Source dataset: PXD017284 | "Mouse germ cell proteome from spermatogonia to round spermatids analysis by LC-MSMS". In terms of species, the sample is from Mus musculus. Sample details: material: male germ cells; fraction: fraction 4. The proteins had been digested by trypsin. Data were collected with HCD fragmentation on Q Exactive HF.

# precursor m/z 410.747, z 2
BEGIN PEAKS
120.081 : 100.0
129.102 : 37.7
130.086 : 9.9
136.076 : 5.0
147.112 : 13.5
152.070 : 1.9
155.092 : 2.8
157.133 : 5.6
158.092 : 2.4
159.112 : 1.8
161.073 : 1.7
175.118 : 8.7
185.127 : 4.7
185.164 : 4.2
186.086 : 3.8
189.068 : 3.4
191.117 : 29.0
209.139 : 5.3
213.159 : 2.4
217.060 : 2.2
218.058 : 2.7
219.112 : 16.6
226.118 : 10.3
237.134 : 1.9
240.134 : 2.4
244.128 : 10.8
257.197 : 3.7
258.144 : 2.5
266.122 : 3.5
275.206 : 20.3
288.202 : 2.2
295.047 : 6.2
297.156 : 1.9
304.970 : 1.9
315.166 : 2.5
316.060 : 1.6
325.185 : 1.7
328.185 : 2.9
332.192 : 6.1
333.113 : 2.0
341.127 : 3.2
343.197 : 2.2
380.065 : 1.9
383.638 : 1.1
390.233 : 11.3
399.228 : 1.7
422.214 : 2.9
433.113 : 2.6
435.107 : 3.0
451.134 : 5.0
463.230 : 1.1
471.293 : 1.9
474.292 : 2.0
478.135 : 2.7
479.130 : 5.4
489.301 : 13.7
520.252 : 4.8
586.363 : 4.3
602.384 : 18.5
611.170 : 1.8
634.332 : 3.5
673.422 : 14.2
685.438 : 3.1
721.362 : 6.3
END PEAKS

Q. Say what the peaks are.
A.
147.112  y1 +K
275.206  y2 +K
390.233  y3 +D
489.301  y4 +V
602.384  y5 +I
673.422  y6 +A
219.112  b2 +FA
332.192  b3 +I
129.102  y1-H2O
130.086  y1-NH3
257.197  y2-H2O
471.293  y4-H2O
191.117  a2
157.133  int. AI-CO
185.127  int. AI
185.164  int. IV-CO
213.159  int. IV
244.128  int. DK
328.185  int. IVD
343.197  int. VDK
120.081  imm. F

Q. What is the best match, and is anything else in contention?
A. FAIVDKK
Match confidence: 0.99

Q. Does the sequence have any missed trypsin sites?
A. 1 found, after K6.

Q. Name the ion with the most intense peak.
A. m/z 120.081 is assigned as imm. F, that is, the immonium ion of phenylalanine.

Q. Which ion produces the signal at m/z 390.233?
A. m/z 390.233 represents y3, namely the last 3 residues (DKK), charge 1+.